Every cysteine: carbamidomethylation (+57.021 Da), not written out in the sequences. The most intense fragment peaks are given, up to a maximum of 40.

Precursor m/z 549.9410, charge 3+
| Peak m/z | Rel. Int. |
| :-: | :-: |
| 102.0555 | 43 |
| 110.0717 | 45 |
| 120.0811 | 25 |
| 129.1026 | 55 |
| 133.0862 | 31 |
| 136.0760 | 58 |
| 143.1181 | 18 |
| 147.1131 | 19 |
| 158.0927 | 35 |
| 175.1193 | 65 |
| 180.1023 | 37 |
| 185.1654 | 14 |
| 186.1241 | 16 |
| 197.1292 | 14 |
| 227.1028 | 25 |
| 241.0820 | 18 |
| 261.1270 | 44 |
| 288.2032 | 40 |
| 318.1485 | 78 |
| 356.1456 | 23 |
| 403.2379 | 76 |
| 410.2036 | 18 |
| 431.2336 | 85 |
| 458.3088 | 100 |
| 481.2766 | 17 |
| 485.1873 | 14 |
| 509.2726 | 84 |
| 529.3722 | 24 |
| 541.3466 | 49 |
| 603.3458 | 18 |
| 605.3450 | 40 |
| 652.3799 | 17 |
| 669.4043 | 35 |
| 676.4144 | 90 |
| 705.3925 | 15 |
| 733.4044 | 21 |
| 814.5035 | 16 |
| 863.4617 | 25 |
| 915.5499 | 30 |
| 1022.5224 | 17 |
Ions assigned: y1 +R 175.1193; y2 +L 288.2032; y4 +GL 458.3088; y5 +M[Oxidation] 605.3450; y6 +Q 733.4044; b2 +IM[Oxidation] 261.1270; b3 +G 318.1485; b4 +I 431.2336; y1-NH3 158.0927; y5-CH4SO 541.3466; y6-CH4SO 669.4043; b2-CH4SO 197.1292; a4 403.2379; PEE internal 356.1456; PEEE internal 485.1873; imm. E 102.0555
Call: IM[Oxidation]GIPEEEQM[Oxidation]GLLR
P(correct): 0.99
Modifications: oxidation on M2 and oxidation on M10 | Theoretical neutral mass: 1646.8008 Da | Precursor mass error: +0.2 ppm | Explained intensity: 51% | Backbone bonds with an ion: 8 of 13 | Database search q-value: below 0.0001 | Protein's organism: Homo sapiens | Stretches of unproven order: I1-M2, P5-E8, G11-L12

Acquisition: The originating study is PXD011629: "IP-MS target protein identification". The proteins had been digested by trypsin. Peptide fragmentation: HCD.